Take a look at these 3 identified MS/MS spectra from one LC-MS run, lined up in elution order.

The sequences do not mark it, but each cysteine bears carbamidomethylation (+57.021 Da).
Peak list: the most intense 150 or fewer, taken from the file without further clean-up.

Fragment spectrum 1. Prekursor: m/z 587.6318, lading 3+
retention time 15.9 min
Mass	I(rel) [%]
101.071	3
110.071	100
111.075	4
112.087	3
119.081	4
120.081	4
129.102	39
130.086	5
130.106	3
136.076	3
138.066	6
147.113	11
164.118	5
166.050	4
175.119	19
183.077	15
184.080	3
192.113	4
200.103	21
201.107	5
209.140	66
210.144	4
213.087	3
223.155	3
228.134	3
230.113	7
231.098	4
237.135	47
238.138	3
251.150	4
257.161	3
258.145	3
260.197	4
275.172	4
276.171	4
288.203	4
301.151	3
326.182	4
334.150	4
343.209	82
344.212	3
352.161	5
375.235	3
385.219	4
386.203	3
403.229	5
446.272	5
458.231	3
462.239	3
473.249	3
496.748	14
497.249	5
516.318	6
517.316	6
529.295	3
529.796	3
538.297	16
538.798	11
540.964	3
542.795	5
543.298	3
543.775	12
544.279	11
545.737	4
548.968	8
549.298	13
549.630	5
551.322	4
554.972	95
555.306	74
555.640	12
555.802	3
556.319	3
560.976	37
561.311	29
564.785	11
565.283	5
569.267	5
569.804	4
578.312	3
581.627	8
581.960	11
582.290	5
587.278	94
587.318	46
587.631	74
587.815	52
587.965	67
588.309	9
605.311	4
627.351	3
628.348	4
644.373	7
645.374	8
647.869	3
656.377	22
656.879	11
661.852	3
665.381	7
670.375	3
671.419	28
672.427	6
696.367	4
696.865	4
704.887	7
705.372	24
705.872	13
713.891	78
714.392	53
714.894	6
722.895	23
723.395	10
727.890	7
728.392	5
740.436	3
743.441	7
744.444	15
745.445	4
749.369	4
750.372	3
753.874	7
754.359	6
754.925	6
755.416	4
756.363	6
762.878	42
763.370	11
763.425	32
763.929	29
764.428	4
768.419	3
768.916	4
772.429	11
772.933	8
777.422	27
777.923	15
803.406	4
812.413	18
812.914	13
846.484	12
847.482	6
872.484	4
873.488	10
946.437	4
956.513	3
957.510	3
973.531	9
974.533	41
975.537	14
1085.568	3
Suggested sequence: HVDSLSQRS(+79.97)PKASLR (95%)
Fragment ions: 175.119 y1, 288.203 y2, 375.235 y3, 446.272 y4, 671.419 y6, 605.311 y10^2, 661.852 y11^2, 705.372 y12^2, 762.878 y13^2, 812.413 y14^2, 237.135 b2, 352.161 b3, 462.239 b8^2, 545.737 b9^2, 740.436 y7-98, 556.319 y10-98^2, 656.377 y12-98^2, 696.367 y12-18^2, 713.891 y13-98^2, 753.874 y13-18^2, 763.425 y14-98^2, 803.406 y14-18^2, 334.150 b3-18, 496.748 b9-98^2, 209.140 a2, 554.972 prec-98^3, 581.627 prec-18^3, 581.960 prec-17^3, 587.631 prec^3, 101.071 immonium Q, 110.071 immonium H, 112.087 immonium R-17, 111.075 immonium H+i, 210.144 a2+i, 238.138 b2+i, 497.249 b9-98^2+i, 555.306 prec-98^3+i, 555.640 prec-98^3+2i, 582.290 prec-17^3+i, 587.965 prec^3+i, 656.879 y12-98^2+i, 672.427 y6+i, 696.865 y12-18^2+i, 705.872 y12^2+i, 714.392 y13-98^2+i, 714.894 y13-98^2+2i, 763.929 y14-98^2+i, 764.428 y14-98^2+2i, 812.914 y14^2+i

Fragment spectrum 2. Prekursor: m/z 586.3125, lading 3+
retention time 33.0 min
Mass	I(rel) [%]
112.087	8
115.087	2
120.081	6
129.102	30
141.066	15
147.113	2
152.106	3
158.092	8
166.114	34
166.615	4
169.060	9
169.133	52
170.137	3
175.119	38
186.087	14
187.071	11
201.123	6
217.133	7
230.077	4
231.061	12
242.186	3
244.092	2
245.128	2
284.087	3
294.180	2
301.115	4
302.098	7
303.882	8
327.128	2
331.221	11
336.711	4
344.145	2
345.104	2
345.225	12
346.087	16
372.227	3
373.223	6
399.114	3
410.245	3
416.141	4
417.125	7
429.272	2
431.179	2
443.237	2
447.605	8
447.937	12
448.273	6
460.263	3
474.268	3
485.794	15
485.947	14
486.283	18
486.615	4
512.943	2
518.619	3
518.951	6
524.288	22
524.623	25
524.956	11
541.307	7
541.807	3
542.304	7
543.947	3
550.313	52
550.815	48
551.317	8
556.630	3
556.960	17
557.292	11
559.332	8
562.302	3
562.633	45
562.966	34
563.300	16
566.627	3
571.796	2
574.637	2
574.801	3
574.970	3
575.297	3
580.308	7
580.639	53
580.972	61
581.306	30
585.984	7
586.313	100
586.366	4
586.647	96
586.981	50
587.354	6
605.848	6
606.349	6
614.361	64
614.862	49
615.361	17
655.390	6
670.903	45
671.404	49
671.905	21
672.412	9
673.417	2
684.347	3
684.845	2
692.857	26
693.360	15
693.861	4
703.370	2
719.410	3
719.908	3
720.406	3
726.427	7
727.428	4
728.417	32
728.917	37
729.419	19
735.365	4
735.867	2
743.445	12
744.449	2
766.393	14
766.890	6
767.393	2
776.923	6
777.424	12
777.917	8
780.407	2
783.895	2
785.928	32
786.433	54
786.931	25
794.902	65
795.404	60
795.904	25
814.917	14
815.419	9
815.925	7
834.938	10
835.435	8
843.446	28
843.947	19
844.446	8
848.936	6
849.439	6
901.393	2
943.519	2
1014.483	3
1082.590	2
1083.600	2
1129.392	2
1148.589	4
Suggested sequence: AN(+0.98)DDLKENIAIVERR (95%)
Fragment ions: 175.119 y1, 331.221 y2, 166.114 y2^2, 460.263 y3, 559.332 y4, 336.711 y5^2, 743.445 y6, 372.227 y6^2, 485.794 y8^2, 550.313 y9^2, 614.361 y10^2, 670.903 y11^2, 728.417 y12^2, 485.947 y12^3, 785.928 y13^2, 524.288 y13^3, 843.446 y14^2, 562.633 y14^3, 187.071 b2, 302.098 b3, 417.125 b4, 901.393 b8, 1014.483 b9, 158.092 y1-17, 443.237 y3-17, 542.304 y4-17, 655.390 y5-17, 726.427 y6-17, 1082.590 y9-17, 541.307 y9-18^2, 605.848 y10-17^2, 719.410 y12-18^2, 719.908 y12-17^2, 776.923 y13-18^2, 777.424 y13-17^2, 834.938 y14-17^2, 169.060 b2-18, 284.087 b3-18, 399.114 b4-18, 580.308 prec-18^3, 580.639 prec-17^3, 586.313 prec^3, 231.061 internal-N(+0.98)D, 242.186 internal-LK, 244.092 internal-EN, 344.145 internal-DDL, 346.087 internal-N(+0.98)DD, 112.087 immonium R-17, 166.615 y2^2+i, 486.283 y12^3+i, 486.615 y12^3+2i, 524.623 y13^3+i, 524.956 y13^3+2i, 541.807 y9-18^2+i, 550.815 y9^2+i, 551.317 y9^2+2i, 562.966 y14^3+i, 563.300 y14^3+2i, 580.972 prec-17^3+i, 581.306 prec-17^3+2i, 586.647 prec^3+i, 586.981 prec^3+2i, 606.349 y10-17^2+i, 614.862 y10^2+i, 615.361 y10^2+2i, 671.404 y11^2+i, 671.905 y11^2+2i, 672.412 y11^2+3i, 720.406 y12-17^2+i, 727.428 y6-17+i, 728.917 y12^2+i, 729.419 y12^2+2i, 744.449 y6+i, 786.433 y13^2+i, 786.931 y13^2+2i, 835.435 y14-17^2+i, 843.947 y14^2+i, 844.446 y14^2+2i, 1083.600 y9-17+i

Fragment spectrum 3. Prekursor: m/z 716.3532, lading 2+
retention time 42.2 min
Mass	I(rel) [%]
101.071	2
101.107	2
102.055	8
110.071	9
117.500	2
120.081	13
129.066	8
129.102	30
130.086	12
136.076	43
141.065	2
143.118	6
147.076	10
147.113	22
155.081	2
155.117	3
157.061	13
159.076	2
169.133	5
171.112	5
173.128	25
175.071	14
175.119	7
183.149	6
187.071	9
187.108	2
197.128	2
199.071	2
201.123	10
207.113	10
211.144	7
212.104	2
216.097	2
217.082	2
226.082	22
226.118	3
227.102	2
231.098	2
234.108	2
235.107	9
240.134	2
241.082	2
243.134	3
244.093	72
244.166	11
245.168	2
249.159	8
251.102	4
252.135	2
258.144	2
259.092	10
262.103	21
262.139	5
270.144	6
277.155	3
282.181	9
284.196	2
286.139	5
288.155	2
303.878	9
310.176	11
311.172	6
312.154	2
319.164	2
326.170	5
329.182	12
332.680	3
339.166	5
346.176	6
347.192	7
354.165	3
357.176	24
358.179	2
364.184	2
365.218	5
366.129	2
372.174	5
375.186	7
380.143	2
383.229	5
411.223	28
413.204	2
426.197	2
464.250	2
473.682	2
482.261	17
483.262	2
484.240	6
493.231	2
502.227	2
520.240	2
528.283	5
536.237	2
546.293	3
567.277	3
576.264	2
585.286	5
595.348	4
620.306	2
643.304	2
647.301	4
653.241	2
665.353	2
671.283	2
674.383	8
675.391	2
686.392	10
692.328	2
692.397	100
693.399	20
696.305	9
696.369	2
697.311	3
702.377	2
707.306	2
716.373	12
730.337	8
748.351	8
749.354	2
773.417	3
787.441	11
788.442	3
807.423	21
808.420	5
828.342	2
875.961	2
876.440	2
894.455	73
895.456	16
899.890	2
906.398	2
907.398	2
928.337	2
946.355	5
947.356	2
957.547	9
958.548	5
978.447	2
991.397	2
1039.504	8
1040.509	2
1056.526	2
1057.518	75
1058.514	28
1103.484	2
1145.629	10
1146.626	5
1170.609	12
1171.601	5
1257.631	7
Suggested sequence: SSSLYSDPLATYK (99%)
Fragment ions: 147.113 y1, 310.176 y2, 411.223 y3, 482.261 y4, 595.348 y5, 692.397 y6, 807.423 y7, 894.455 y8, 1057.518 y9, 1170.609 y10, 1257.631 y11, 175.071 b2, 262.103 b3, 375.186 b4, 129.102 y1-18, 130.086 y1-17, 464.250 y4-18, 674.383 y6-18, 876.440 y8-18, 1039.504 y9-18, 157.061 b2-18, 244.093 b3-18, 357.176 b4-18, 520.240 b5-18, 147.076 a2, 234.108 a3, 347.192 a4, 173.128 internal-SL-28, 183.149 internal-PL-28, 201.123 internal-SL, 211.144 internal-PL, 249.159 internal-LY-28, 251.102 internal-YS, 270.144 internal-SSL-18, 277.155 internal-LY, 282.181 internal-PLA, 288.155 internal-SSL, 326.170 internal-DPL, 346.176 internal-SLY-18, 364.184 internal-SLY, 366.129 internal-YSD, 383.229 internal-PLAT, 413.204 internal-SDPL, 546.293 internal-PLATY, 101.107 immonium K, 136.076 immonium Y, 358.179 b4-18+i, 483.262 y4+i, 675.391 y6-18+i, 693.399 y6+i, 808.420 y7+i, 895.456 y8+i, 1040.509 y9-18+i, 1058.514 y9+i

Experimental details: Sample from Homo sapiens. The sample: material: right atrium biopsy; clinical group: mitral valve regurgitation; fraction: 1. Cleaved with trypsin. Instrument used: Q Exactive. Fragmentation used: HCD.